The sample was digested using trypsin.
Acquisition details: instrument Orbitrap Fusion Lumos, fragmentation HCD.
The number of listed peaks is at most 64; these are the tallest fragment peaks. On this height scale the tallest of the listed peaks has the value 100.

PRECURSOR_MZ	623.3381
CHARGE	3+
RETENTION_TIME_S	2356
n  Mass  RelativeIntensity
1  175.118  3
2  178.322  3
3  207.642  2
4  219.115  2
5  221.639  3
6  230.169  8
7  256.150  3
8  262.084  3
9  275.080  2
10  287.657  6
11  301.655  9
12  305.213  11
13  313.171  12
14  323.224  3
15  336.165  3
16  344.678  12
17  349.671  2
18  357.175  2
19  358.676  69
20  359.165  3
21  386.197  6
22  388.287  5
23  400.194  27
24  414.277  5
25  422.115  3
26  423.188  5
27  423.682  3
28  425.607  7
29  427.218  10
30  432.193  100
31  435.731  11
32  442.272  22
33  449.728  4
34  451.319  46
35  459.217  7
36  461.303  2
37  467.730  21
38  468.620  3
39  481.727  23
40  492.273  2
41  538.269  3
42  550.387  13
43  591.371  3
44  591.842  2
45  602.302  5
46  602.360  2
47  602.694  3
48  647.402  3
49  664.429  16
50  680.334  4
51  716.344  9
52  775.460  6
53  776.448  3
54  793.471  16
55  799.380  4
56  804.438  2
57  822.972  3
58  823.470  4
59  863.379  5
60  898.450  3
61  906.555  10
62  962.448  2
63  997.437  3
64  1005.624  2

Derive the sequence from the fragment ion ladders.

Taking the precursor at m/z 623.3381 with its charge of 3+, we get a neutral mass of 1866.992 Da.

y series, C-terminal end first, starting from the mass of water plus a proton (19.018):
y1 451.319: +432.301 = K(+304.21)
y2 550.387: +99.068 = V
y3 664.429: +114.042 = N
y4 793.471: +129.042 = E
y5 906.555: +113.084 = L/I
y6 1005.624: +99.069 = V
Remainder from the last y ion to MH+: 862.38 = a gap that this step does not resolve

Reading from the N-terminal end, the b series starts at a proton (1.007):
b1 442.272: +441.265 = H with the terminal +304.21
b2 602.302: +160.030 = C(+57.02)
b3 716.344: +114.042 = N
b4 863.379: +147.035 = M(+15.99)
b5 962.448: +99.069 = V

matched_peptide = (+304.21)-HC(+57.02)NM(+15.99)VLENVK(+304.21); calculated_mass = 1866.994 Da. Telling L from I takes more than these masses.

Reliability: 0.99
Fragment annotation: 451.32 is y(1); 550.39 is y(2); 664.43 is y(3); 793.47 is y(4); 906.56 is y(5); 1005.62 is y(6); 442.27 is b(1); 221.64 is b(1)(2+); 602.30 is b(2); 301.66 is b(2)(2+); 716.34 is b(3); 358.68 is b(3)(2+); 863.38 is b(4); 432.19 is b(4)(2+); 962.45 is b(5); 481.73 is b(5)(2+); 538.27 is b(6)(2+); 647.40 is y(3)-NH3; 775.46 is y(4)-H2O; 776.45 is y(4)-NH3; 349.67 is b(3)-H2O(2+); 799.38 is b(4)-CH4SO; 423.19 is b(4)-H2O(2+); 423.68 is b(4)-NH3(2+); 898.45 is b(5)-CH4SO; 414.28 is a(1); 262.08 is NM(+15.99) internal; 275.08 is C(+57.02)N internal; 357.18 is LEN internal; 422.12 is C(+57.02)NM(+15.99) internal; 305.21 is whole tag